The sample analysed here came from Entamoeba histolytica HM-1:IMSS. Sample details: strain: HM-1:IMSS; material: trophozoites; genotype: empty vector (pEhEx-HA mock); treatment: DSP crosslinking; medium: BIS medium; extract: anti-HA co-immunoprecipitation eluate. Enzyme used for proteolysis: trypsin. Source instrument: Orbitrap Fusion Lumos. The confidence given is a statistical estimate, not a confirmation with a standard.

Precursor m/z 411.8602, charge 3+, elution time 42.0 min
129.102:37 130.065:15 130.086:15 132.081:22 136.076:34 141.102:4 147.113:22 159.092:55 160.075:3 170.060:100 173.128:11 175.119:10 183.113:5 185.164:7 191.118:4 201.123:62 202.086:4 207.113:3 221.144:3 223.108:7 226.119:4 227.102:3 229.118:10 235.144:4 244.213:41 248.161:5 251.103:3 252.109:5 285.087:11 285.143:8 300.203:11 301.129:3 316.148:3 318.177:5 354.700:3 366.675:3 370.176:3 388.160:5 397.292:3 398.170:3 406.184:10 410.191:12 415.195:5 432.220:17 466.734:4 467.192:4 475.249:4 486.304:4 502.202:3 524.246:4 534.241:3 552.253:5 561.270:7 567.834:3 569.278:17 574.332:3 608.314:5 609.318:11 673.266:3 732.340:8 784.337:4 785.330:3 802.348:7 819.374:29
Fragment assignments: 147.11 y1+ +K | 318.18 y3+ +GN | 432.22 y4+ +N | 569.28 y5+ +H | 285.14 y5++ | 732.34 y6+ +Y | 366.68 y6++ | 819.37 y7+ +S | 410.19 y7++ | 466.73 y8++ +I | 524.25 y9++ +D | 415.20 b3+ +WDI | 802.35 b6+ +SYH | 129.10 y1-H2O+ | 130.09 y1-NH3+ | 552.25 y5-NH3+ | 784.34 b6-H2O+ | 406.18 parent-NH3+++ | 316.15 internal DIS | 388.16 internal SYH | 502.20 internal SYHN | 136.08 Y immonium | 159.09 W immonium
Suggested sequence: WDISYHNGNK
Match probability: 99%
Competing matches: none close
Mods: none
Monoisotopic mass: 1232.5574 Da
Intensity explained: 42%
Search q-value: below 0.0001
Order not fixed by the main ion series: G8-N9